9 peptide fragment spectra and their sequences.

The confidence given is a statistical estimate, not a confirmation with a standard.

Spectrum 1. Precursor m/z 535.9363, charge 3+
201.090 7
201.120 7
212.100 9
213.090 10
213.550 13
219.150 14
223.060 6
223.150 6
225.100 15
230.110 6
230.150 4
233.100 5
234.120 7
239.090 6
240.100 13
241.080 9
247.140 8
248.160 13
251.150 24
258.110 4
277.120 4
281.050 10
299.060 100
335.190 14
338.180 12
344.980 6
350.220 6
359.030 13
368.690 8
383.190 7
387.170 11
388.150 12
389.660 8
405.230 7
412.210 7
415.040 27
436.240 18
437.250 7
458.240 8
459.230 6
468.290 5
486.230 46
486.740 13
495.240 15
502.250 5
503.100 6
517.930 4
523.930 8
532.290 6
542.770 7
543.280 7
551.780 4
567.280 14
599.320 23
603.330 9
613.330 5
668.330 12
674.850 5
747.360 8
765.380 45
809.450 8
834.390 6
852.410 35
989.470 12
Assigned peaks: 225.100 int(HS), 230.110 a2, 230.150 y2-H2O, 240.100 b2-H2O, 241.080 b2-NH3, 248.160 y2, 251.150 int(IH), 258.110 b2, 277.120 int(EF), 335.190 y3, 338.180 int(IHS), 350.220 int(VIH), 368.690 b6-H2O++, 383.190 y7++, 387.170 b3-H2O, 388.150 b3-NH3, 412.210 b7-H2O++, 436.240 y4, 437.250 int(VIHS), 486.230 b4-H2O, 495.240 y9++, 542.770 y10-H2O++, 551.780 y10++, 567.280 y5, 599.320 b5-H2O, 668.330 y6, 674.850 y12++, 765.380 y7, 852.410 y8, 989.470 y9
Likeliest peptide: QEFVIHSPTMTSTK
Certainty: 99%
Not ruled out: none in contention
Theoretical neutral mass: 1604.7868 Da

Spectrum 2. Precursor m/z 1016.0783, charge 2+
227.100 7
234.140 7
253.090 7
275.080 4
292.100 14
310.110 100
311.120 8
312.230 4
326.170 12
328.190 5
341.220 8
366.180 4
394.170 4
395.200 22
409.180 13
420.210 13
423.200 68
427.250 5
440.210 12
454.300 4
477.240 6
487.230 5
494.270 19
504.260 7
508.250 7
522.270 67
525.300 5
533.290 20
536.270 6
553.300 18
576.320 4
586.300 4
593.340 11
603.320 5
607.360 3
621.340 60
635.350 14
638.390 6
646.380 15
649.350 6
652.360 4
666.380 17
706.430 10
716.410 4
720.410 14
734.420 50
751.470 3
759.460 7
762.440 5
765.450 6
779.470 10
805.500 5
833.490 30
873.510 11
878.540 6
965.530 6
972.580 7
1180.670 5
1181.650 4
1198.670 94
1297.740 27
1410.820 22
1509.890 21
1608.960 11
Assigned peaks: 292.100 b3-H2O, 310.110 b3, 312.230 int(IVV), 326.170 int(VPE), 328.190 int(DIV), 341.220 int(NLL), 366.180 int(HDI), 420.210 y4, 423.200 b4, 454.300 int(NLLL), 494.270 a5, 504.260 b5-H2O, 522.270 b5, 533.290 y5, 553.300 int(PEVNL), 593.340 a6, 603.320 b6-H2O, 621.340 b6, 646.380 y6, 666.380 int(PEVNLL), 706.430 a7, 716.410 b7-H2O, 734.420 b7, 759.460 y7, 805.500 a8, 833.490 b8, 873.510 y8, 972.580 y9, 1180.670 y11-H2O, 1181.650 y11-NH3, 1198.670 y11, 1297.740 y12, 1410.820 y13, 1509.890 y14, 1608.960 y15
Likeliest peptide: GHDIVVLVPEVNLLLGESK
Certainty: 99%
Not ruled out: none in contention
Theoretical neutral mass: 2030.1412 Da

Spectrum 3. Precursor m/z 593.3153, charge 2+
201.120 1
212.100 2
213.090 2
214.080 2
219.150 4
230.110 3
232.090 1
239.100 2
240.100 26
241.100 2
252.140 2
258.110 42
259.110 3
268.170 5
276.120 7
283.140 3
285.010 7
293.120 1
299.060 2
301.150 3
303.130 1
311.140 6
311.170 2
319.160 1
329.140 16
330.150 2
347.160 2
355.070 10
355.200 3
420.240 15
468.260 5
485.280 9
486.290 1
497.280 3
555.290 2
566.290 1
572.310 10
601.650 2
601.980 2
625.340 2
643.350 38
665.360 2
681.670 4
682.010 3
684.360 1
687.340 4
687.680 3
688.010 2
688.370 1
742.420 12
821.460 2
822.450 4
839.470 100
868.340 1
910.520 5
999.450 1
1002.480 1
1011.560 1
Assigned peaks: 258.110 b3-H2O, 276.120 b3, 311.170 int(PNV), 319.160 a4, 329.140 b4-H2O, 347.160 b4, 355.200 int(PVAS), 420.240 y8++, 468.260 y4-NH3, 485.280 y4, 497.280 y10-H2O++, 555.290 y5-NH3, 566.290 int(PVASPN), 572.310 y5, 625.340 y6-H2O, 643.350 y6, 742.420 y7, 821.460 y8-H2O, 822.450 y8-NH3, 839.470 y8, 910.520 y9, 1011.560 y10
Likeliest peptide: SSTAPVASPNVR
Certainty: 99%
Not ruled out: none in contention
Theoretical neutral mass: 1184.6149 Da

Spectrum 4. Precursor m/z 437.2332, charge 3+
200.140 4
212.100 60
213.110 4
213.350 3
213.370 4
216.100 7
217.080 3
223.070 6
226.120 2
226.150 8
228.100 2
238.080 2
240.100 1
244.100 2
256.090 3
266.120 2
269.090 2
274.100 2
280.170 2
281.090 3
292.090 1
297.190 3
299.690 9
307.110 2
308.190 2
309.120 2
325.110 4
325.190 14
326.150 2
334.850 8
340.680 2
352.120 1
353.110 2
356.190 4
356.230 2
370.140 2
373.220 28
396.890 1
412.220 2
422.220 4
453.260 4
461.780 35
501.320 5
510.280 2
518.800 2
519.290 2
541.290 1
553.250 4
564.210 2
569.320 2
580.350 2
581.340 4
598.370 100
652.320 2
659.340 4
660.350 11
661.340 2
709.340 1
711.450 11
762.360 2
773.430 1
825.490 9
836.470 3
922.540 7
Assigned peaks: 216.100 int(TN), 256.090 b3-H2O, 274.100 b3, 299.690 y5++, 325.190 int(PNI), 356.190 y3-NH3, 356.230 y6++, 370.140 b4-H2O, 373.220 y3, 453.260 y8-NH3++, 461.780 y8++, 501.320 y4, 510.280 y9-NH3++, 518.800 y9++, 569.320 y10++, 580.350 y5-H2O, 581.340 y5-NH3, 598.370 y5, 711.450 y6, 825.490 y7, 922.540 y8
Likeliest peptide: GDTNPNIPKPTR
Certainty: 99%
Not ruled out: none in contention
Theoretical neutral mass: 1308.6786 Da

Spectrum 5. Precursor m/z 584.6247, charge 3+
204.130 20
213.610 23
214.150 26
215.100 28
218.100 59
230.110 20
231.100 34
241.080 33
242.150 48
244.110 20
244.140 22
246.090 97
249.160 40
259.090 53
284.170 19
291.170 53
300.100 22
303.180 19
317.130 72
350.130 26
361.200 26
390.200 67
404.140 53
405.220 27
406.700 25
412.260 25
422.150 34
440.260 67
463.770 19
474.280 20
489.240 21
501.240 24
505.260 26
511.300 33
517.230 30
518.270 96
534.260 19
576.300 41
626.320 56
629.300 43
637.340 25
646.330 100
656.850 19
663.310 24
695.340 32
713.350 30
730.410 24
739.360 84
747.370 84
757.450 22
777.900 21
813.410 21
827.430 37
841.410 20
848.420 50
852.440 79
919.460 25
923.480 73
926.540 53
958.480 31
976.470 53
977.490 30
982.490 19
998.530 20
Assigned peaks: 231.100 a2, 241.080 b2-H2O, 242.150 int(IGA), 259.090 b2, 303.180 y2, 404.140 b3-H2O, 422.150 b3, 501.240 y4-NH3, 517.230 b4-H2O, 518.270 y4, 629.300 y5-NH3, 646.330 y5, 656.850 y12-H2O++, 663.310 b5, 747.370 y6, 848.420 y7, 919.460 y8, 958.480 y9-H2O, 976.470 y9
Likeliest peptide: EEYLQIGATTQQSQR
Certainty: 99%
Not ruled out: none in contention
Theoretical neutral mass: 1750.8486 Da

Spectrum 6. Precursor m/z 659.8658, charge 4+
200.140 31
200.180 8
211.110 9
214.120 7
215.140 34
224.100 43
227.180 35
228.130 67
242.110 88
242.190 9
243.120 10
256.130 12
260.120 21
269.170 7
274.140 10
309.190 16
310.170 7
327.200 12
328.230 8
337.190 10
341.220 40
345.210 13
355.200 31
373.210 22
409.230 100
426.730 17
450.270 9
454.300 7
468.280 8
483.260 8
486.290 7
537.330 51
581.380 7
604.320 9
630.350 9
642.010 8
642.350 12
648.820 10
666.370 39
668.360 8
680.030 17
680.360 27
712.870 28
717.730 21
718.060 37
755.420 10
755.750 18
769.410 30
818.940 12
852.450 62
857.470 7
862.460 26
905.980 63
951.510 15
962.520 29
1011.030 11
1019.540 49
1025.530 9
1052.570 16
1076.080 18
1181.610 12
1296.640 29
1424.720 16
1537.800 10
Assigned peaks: 215.140 int(TL), 242.110 b3-H2O, 256.130 int(SSV-H2O), 260.120 b3, 269.170 y4++, 274.140 int(SSV), 341.220 int(IIN), 355.200 b4-H2O, 373.210 b4, 409.230 y3, 426.730 y6++, 454.300 int(LIIN), 468.280 b5-H2O, 486.290 b5, 537.330 y4, 604.320 y15+++, 642.010 y16+++, 642.350 y16+++ M+1, 648.820 y10++, 666.370 y5, 680.030 y17+++, 680.360 y17+++ M+1, 712.870 y11++, 717.730 y18+++, 718.060 y18+++ M+1, 755.420 y19+++, 755.750 y19+++ M+1, 769.410 y12++, 818.940 y13++, 852.450 y6, 862.460 y14++, 905.980 y15++, 951.510 y7, 962.520 y16++, 1011.030 y17-NH3++, 1019.540 y17++, 1052.570 y8, 1076.080 y18++, 1181.610 y9, 1296.640 y10, 1424.720 y11, 1537.800 y12
Likeliest peptide: GTTLIINLSSVLKDETVWEKPHR
Certainty: 99%
Not ruled out: none in contention
Theoretical neutral mass: 2635.4334 Da

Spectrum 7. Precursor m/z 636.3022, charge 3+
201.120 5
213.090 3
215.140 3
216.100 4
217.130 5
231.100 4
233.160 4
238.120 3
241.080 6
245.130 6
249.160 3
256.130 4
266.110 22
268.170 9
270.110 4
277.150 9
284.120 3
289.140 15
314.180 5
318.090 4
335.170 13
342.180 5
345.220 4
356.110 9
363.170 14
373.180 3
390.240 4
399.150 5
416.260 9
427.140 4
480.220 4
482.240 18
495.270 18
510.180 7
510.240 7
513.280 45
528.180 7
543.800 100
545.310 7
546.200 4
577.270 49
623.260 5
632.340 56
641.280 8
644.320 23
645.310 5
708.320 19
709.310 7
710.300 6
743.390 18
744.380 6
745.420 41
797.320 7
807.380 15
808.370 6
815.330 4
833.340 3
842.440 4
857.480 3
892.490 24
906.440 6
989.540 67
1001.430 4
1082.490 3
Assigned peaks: 231.100 a2, 241.080 b2-H2O, 289.140 y5++, 356.110 b3-H2O, 427.140 b4-H2O, 480.220 y4, 528.180 b5-H2O, 546.200 b5, 577.270 y5, 641.280 b6-H2O, 708.320 y6, 807.380 y7, 815.330 b8-H2O, 833.340 b8, 906.440 y8, 1001.430 b10, 1082.490 b11-H2O
Likeliest peptide: EEDATLSSPAVVMPTM(+15.99)GR
Certainty: 90%
Not ruled out: none in contention
Theoretical neutral mass: 1905.8812 Da

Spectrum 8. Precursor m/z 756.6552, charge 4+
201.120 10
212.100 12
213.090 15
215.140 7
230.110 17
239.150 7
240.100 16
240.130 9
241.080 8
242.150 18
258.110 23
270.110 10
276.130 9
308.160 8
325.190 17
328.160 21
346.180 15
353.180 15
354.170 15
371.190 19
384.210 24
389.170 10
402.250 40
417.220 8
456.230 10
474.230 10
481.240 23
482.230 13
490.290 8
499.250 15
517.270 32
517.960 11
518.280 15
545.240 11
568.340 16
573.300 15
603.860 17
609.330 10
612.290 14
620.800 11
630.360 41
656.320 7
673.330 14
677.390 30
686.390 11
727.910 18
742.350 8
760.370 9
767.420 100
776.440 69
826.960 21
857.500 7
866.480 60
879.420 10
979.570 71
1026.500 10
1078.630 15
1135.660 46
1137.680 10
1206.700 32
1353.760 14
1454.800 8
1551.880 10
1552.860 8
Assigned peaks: 215.140 int(LT), 230.110 a2, 240.100 b2-H2O, 241.080 b2-NH3, 242.150 int(LQ), 258.110 b2, 270.110 int(PDG), 353.180 b3-H2O, 354.170 b3-NH3, 371.190 b3, 384.210 y6++, 402.250 y3, 481.240 b4-H2O, 482.230 b4-NH3, 490.290 y8++, 499.250 b4, 517.270 y4, 517.960 y14+++, 545.240 int(PDGFQ), 568.340 y10++, 573.300 int(PTFAGV), 603.860 y11++, 609.330 b5-H2O, 620.800 b11-H2O++, 630.360 y5, 677.390 y12++, 727.910 y13++, 767.420 y6, 776.440 y14++, 826.960 y15++, 866.480 y7, 879.420 b8-NH3, 979.570 y8, 1026.500 b9-NH3, 1078.630 y9, 1135.660 y10, 1206.700 y11, 1353.760 y12, 1454.800 y13, 1551.880 y14
Likeliest peptide: QELQKPDGFQSLTPTFAGVLVHIDNLR
Certainty: 99%
Not ruled out: none in contention
Theoretical neutral mass: 3022.5876 Da

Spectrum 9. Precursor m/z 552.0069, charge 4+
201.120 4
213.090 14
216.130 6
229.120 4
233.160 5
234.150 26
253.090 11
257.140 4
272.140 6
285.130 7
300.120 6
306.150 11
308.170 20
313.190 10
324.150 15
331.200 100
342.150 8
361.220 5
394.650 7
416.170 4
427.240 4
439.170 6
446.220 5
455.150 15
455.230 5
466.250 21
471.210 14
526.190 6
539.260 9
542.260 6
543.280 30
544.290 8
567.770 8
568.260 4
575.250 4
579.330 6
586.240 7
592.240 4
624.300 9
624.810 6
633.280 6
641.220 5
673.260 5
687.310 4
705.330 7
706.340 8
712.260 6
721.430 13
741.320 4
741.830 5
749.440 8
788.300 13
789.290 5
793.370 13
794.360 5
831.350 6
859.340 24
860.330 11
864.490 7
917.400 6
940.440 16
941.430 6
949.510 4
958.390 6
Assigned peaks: 216.130 y2-H2O, 272.140 y5++, 300.120 int(DPS), 308.170 int(LGH), 313.190 y3-H2O, 331.200 y3, 394.650 b6++, 439.170 int(WHD), 446.220 y4, 455.150 int(HDSD), 471.210 b3, 539.260 y9++, 543.280 y5, 567.770 y10++, 586.240 b4, 624.300 y11++, 633.280 b11++, 673.260 b5, 706.340 y6, 741.320 b13-H2O++, 788.300 b6, 793.370 y7, 859.340 b7, 940.440 y8, 958.390 b8
Likeliest peptide: FWHDSDAVLGHFSYPDPSK
Certainty: 99%
Not ruled out: none in contention
Theoretical neutral mass: 2203.9963 Da

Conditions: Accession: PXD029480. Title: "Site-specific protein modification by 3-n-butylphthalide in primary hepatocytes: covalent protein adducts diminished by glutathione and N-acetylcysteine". The origin of the sample is Rattus norvegicus. The proteins underwent trypsin digestion. The peptides were measured on Q Exactive HF-X.